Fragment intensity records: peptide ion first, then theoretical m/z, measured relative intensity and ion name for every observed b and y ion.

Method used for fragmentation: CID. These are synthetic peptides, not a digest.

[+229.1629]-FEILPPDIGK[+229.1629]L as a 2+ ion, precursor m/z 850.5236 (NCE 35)
- 968.5978 | 100 <y7>
- 732.4493 | 81 <b4>
- 619.3653 | 40 <b3>
- 659.4653 | 27 <y4>
- 506.2812 | 25 <b2>
- 1081.6819 | 18 <y8>
- 784.9763 | 16 <b10²⁺>
- 1041.5818 | 15 <b7>
- 774.4922 | 7 <y5>
- 871.5450 | 7 <y6>
- 1194.7659 | 7 <y9>
- 546.3813 | 6 <y3>
- 377.2386 | 4 <b1>
- 829.5021 | 3 <b5>
- 1323.8085 | 3 <y10>
- 484.8026 | 2 <y7²⁺>
- 1154.6659 | 2 <b8>
- 489.3598 | 1 <y2>

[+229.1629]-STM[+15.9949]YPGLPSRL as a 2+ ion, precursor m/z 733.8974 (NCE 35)
- 668.3500 | 100 <b10²⁺>
- 995.5070 | 74 <b7>
- 472.2878 | 68 <y4>
- 739.4461 | 52 <y7>
- 728.3486 | 25 <b4>
- 902.5094 | 24 <y8>
- 565.2853 | 23 <b3>
- 317.2022 | 18 <b1>
- 418.2499 | 16 <b2>
- 882.4229 | 14 <b6>
- 1150.5925 | 12 <y10>
- 451.7584 | 10 <y8²⁺>
- 1049.5448 | 7 <y9>
- 585.3719 | 6 <y5>
- 288.2030 | 5 <y2>
- 1092.5597 | 4 <b8>
- 1179.5917 | 3 <b9>
- 642.3933 | 2 <y6>
- 825.4014 | 2 <b5>
- 375.2350 | 1 <y3>

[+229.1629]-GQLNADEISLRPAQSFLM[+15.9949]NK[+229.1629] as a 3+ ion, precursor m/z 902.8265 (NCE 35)
- 875.4978 | 100 <y13²⁺>
- 828.4413 | 71 <b6>
- 940.0191 | 43 <y14²⁺>
- 713.8962 | 29 <b11²⁺>
- 957.4839 | 29 <b7>
- 1035.5627 | 14 <b17²⁺>

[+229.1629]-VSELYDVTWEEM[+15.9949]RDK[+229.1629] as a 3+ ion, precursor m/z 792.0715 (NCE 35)
- 719.8635 | 100 <y9²⁺>
- 936.4876 | 100 <b6>
- 999.9694 | 75 <b14²⁺>
- 376.2757 | 50 <y1>
- 777.3770 | 50 <y10²⁺>
- 1023.4880 | 50 <y14²⁺>

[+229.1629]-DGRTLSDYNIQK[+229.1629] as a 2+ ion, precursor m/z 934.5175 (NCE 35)
- 762.4226 | 100 <y11²⁺>
- 894.5247 | 42 <y5>
- 974.5104 | 30 <b7>
- 376.2757 | 4 <y1>
- 504.3343 | 4 <y2>
- 1310.7153 | 3 <y9>
- 1492.7593 | 3 <b11>
- 1523.8379 | 3 <y11>
- 345.1971 | 2 <b1>
- 617.4184 | 2 <y3>
- 731.4613 | 2 <y4>
- 746.8833 | 2 <b11²⁺>
- 1009.5516 | 2 <y6>
- 1096.5836 | 2 <y7>
- 1209.6677 | 2 <y8>
- 1251.6167 | 2 <b9>
- 1364.7008 | 2 <b10>
- 487.7589 | 1 <b7²⁺>
- 558.3197 | 1 <b3>
- 772.4515 | 1 <b5>
- 859.4835 | 1 <b6>

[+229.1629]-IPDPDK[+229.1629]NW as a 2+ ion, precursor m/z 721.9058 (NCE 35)
- 888.4777 | 100 <y5>
- 555.3340 | 87 <b3>
- 1100.5574 | 57 <y7>
- 343.2543 | 38 <b1>
- 676.3979 | 32 <y3>
- 767.4137 | 19 <b5>
- 619.8609 | 9 <b7²⁺>
- 444.7425 | 3 <y5²⁺>
- 550.7823 | 3 <y7²⁺>
- 562.8394 | 2 <b6²⁺>
- 1003.5046 | 1 <y6>